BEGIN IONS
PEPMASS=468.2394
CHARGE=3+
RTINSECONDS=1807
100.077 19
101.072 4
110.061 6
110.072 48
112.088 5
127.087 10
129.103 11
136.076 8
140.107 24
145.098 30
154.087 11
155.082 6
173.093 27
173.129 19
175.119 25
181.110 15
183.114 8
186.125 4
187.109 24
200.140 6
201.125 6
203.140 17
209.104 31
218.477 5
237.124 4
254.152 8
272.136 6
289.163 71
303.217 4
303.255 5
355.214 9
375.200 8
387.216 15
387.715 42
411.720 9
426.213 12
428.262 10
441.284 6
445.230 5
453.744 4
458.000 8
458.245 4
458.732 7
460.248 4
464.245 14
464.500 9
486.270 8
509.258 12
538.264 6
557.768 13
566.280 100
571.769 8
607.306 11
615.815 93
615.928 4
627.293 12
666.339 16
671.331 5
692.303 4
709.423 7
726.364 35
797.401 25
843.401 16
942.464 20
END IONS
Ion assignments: y(1) +R (175.119), y(2) +N (289.163), y(6)++ (387.715), y(7)++ +D (445.230), y(8)++ +Q (509.258), y(9)++ +N (566.280), y(10)++ +V (615.815), y(11)++ +T (666.339), b(2) +AT (173.093), y(2)-NH3 (272.136), y(10)-NH3++ (607.306), b(2)-H2O (155.082), b(3)-H2O (254.152), a(2) (145.098), int(TV-CO) (173.129), int(TV-H2O) (183.114), int(TV) (201.125), int(DTRL) (486.270), immonium Q (101.072), immonium R-NH3 (112.088)
Sequence: ATVNQDTRLDNR (0.99)
Modified residues: none | Elemental formula: C55H95N21O22 | Precursor mass error: +0.2 ppm | Share of listed intensity explained: 49% | Backbone bonds with an ion: 8 of 11 | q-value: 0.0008 | Organism: Homo sapiens | Order not shown by the fragments: T7-D10

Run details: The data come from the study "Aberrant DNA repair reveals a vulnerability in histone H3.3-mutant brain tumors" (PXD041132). The sample analysed here came from Homo sapiens. Sample details: strain: U2OS; material: cells (histone gel bands from total extract). Proteolysis: trypsin. Spectra from Q Exactive HF, fragmentation method HCD.